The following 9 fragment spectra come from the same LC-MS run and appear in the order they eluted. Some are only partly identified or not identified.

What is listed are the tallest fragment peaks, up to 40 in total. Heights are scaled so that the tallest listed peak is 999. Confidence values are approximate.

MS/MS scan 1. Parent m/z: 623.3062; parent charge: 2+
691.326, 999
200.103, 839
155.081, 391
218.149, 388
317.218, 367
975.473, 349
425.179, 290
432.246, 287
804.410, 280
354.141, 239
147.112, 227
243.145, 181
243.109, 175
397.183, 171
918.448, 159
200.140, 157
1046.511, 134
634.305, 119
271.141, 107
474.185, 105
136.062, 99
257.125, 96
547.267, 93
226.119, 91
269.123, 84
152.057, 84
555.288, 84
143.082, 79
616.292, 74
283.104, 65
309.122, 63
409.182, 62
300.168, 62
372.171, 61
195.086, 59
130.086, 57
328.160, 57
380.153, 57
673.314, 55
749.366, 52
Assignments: 147.112 is y1 +K, 218.149 is y2 +A, 317.218 is y3 +V, 432.246 is y4 +N(+0.98), 547.267 is y5 +D, 634.305 is y6 +S, 691.326 is y7 +G, 804.410 is y8 +I, 918.448 is y9 +N, 975.473 is y10 +G, 1046.511 is y11 +A, 200.103 is b3 +AGA, 271.141 is b4 +A, 328.160 is b5 +G, 555.288 is b7 +NI, 130.086 is y1-NH3, 200.140 is y2-H2O, 616.292 is y6-H2O, 673.314 is y7-H2O, 425.179 is b6-NH3, 243.145 is a4, 300.168 is a5, 143.082 is internal-AA, 243.109 is internal-AGN, 257.125 is internal-GAAG
Matches:
1. AGAAGNIGSDN(+0.98)VAK [0.99]
Modifications: deamidation on N11
Elemental formula: C50H84N16O21

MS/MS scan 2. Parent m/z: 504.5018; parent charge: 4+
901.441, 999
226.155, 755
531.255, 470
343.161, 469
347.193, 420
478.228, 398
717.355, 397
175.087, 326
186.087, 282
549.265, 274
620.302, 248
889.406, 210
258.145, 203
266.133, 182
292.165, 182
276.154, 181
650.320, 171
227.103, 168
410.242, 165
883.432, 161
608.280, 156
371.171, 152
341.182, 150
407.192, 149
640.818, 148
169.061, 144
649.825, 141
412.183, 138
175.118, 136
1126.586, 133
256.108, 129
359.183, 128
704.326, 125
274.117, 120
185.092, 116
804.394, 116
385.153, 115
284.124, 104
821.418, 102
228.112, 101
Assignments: 276.154 is y2 +EK, 347.193 is y3 +A, 549.265 is y4 +W(+15.99), 620.302 is y5 +A, 717.355 is y6 +P, 359.183 is y6++, 804.394 is y7 +S, 901.441 is y8 +P, 1126.586 is y10 +PK, 292.165 is b2 +YK, 407.192 is b3 +D, 478.228 is b4 +A, 704.326 is b6 +PE, 889.406 is b8 +GQ, 649.825 is b12++, 258.145 is y2-H2O, 531.255 is y4-H2O, 266.133 is y4-H2O++, 883.432 is y8-H2O, 640.818 is b12-H2O++, 185.092 is internal-PS, 186.087 is internal-GQ, 226.155 is internal-PK, 227.103 is internal-PE, 274.117 is internal-AW(+15.99), 284.124 is internal-DAP, 371.171 is internal-PAW(+15.99), 410.242 is internal-PKPS, 412.183 is internal-PEGQ
Matches:
1. YKDAPEGQPKPSPAW(+15.99)AEK [0.75]
2. anything else [0.25]

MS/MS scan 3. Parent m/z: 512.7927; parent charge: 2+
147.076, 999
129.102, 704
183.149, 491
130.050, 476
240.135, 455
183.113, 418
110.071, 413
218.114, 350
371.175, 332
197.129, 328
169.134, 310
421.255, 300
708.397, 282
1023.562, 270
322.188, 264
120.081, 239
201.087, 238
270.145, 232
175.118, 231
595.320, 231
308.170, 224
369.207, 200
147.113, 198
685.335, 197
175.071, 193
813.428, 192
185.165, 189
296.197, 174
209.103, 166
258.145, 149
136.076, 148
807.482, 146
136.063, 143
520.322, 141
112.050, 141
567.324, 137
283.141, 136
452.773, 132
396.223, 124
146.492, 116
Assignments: 147.076 is y1 +Q, 218.114 is y2 +A, 567.324 is y5 +HLV, 175.071 is b2 +SS, 595.320 is b6, 708.397 is b7 +L, 807.482 is b8 +V, 130.050 is y1-NH3, 201.087 is y2-NH3, 270.145 is b3-H2O, 369.207 is b4-H2O, 308.170 is internal-VAH, 322.188 is internal-AHL, 421.255 is internal-LVAH, 110.071 is imm(H)
Matches:
1. SSLVAHLVAQ [0.99]
Modifications: none
Elemental formula: C45H77N13O14

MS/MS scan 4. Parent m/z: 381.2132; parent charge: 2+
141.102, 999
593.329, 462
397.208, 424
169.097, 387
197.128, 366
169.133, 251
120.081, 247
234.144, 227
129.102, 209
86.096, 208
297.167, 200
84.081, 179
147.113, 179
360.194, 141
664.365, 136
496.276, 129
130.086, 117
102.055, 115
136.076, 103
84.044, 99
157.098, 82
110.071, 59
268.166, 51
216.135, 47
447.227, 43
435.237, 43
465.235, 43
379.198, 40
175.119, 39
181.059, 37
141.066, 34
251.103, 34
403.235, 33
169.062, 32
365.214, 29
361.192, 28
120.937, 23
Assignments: 147.113 is y1 +K, 234.144 is y2 +S, 397.208 is y3 +Y, 496.276 is y4 +V, 593.329 is y5 +P, 297.167 is y5++, 664.365 is y6 +A, 169.097 is b2 +PA, 365.214 is b4 +PV, 129.102 is y1-H2O, 130.086 is y1-NH3, 216.135 is y2-H2O, 379.198 is y3-H2O, 141.102 is a2, 169.133 is internal-PV-CO, 197.128 is internal-PV, 251.103 is internal-YS, 268.166 is internal-APV, 360.194 is internal-PVY, 84.081 is imm(K-NH3), 136.076 is imm(Y)
Matches:
1. PAPVYSK [0.99]
Modifications: none
Elemental formula: C36H56N8O10

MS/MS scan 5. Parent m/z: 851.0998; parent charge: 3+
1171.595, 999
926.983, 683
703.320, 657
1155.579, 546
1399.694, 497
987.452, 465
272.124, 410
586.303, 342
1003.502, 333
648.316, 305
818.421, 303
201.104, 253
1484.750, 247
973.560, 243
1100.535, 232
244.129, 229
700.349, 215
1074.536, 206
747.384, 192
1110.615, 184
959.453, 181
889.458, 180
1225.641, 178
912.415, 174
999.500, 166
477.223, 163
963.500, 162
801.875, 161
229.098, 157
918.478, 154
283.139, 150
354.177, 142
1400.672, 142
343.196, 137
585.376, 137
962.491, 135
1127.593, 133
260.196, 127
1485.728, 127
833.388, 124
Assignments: 585.376 is y5, 973.560 is y9, 1110.615 is y10 +H, 1225.641 is y11 +D, 1484.750 is y13 +C(+57.02)V, 926.983 is y17++, 962.491 is y18++ +A, 272.124 is b3 +N(+0.98)GV, 833.388 is b17++, 918.478 is y17-NH3++, 244.129 is a3
Matches:
1. N(+0.98)GVVEGAAPGTIC(+57.02)VDHSTISPIVTR [0.80]
2. anything else [0.20]

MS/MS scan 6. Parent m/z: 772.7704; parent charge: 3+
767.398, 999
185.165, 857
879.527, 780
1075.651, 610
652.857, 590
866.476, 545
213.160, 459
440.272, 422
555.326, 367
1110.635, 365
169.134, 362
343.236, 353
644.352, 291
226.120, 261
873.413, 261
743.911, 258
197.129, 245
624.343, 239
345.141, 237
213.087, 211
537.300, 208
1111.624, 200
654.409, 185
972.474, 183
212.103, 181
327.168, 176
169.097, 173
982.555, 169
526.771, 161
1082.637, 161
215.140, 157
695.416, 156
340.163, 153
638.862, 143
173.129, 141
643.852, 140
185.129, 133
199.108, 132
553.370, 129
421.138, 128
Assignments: 343.236 is y3 +PVK, 553.370 is y5 +PI, 879.527 is y9, 440.272 is y9++, 1075.651 is y11 +PV, 213.160 is b2 +IV, 185.165 is a2, 226.120 is internal-PAG, 327.168 is internal-PAGT, 340.163 is internal-PQN, 537.300 is internal-PAGTPI
Matches:
1. IVSGSPQNSVTAVPVPAGTPIPVK at M+1 [0.90]
Modifications: none
Elemental formula: C104H175N27O32

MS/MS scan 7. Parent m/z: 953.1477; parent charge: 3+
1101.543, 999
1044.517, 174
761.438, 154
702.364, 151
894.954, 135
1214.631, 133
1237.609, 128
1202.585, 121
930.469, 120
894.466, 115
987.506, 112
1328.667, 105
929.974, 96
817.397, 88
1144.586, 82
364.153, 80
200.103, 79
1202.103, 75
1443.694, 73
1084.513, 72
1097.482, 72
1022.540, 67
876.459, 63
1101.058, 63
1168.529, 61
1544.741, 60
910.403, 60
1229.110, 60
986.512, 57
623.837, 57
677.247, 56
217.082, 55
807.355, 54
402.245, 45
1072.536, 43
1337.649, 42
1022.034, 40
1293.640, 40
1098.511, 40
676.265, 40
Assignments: 761.438 is y7, 876.459 is y8 +N(+0.98), 623.837 is y11++ +RVD, 894.466 is y16++, 929.974 is y17++ +A, 986.512 is y18++ +L, 1022.034 is y19++ +A, 1072.536 is y20++ +T, 1101.058 is y21++ +G, 1144.586 is y22++ +S, 1202.103 is y23++ +D, 1237.609 is y24++ +A, 1084.513 is b22++, 1229.110 is y24-NH3++, 1328.667 is y26-NH3++, 930.469 is y17++ isotope, 1022.540 is y19++ isotope
Matches:
1. AIAQADSGTALAPESLDRVDN(+0.98)ALTVAMR [0.90]
Modifications: deamidation on N21
Elemental formula: C119H201N35O44S

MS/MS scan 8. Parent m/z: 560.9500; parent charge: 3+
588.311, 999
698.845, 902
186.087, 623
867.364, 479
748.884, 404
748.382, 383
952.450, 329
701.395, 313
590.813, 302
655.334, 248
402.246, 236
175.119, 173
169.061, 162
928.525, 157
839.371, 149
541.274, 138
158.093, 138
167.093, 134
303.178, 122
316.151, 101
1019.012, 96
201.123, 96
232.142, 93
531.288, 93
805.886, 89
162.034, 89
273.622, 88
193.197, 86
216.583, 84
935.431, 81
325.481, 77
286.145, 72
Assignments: none
Matches: no peptide assigned

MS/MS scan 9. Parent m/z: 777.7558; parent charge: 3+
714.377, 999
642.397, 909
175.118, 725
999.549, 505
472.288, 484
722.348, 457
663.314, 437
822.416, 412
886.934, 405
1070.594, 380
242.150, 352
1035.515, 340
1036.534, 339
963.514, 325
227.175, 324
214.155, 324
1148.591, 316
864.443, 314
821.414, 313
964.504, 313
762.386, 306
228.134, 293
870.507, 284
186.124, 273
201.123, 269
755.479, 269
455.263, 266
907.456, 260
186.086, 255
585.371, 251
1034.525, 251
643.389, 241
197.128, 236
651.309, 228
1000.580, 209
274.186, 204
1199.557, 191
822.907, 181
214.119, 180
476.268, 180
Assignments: 175.118 is y1 +R, 472.288 is y4 +PVT, 585.371 is y5 +L, 642.397 is y6 +G, 755.479 is y7 +L, 870.507 is y8 +D, 999.549 is y9 +E, 1070.594 is y10 +A, 242.150 is b2 +(+57.02)-LA, 476.268 is b4 +PH, 864.443 is b8, 963.514 is b9 +V, 1148.591 is b11 +AN, 455.263 is y4-NH3, 228.134 is y4-NH3++, 1036.534 is y20-H2O++, 214.155 is a2, 186.086 is internal-AN, 197.128 is internal-PV, 201.123 is internal-IS
Matches:
1. (+57.02)-LAPHISGMVANLAEDLGLPVTR [0.60]
2. LAPH(+57.02)ISGMVANLAEDLGLPVTR [0.10]
3. anything else [0.30]
Too few site-determining ions to place the modification firmly.

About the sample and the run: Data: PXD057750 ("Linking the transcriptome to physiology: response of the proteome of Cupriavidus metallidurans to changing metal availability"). Species sampled: Cupriavidus metallidurans CH34. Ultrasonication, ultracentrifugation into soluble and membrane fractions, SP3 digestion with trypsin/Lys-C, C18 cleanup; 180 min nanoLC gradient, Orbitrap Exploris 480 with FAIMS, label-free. The sample: medium: Tris-buffered mineral salt medium with sodium gluconate. The protease here was trypsin. Recorded with HCD fragmentation (instrument: Orbitrap Exploris 480).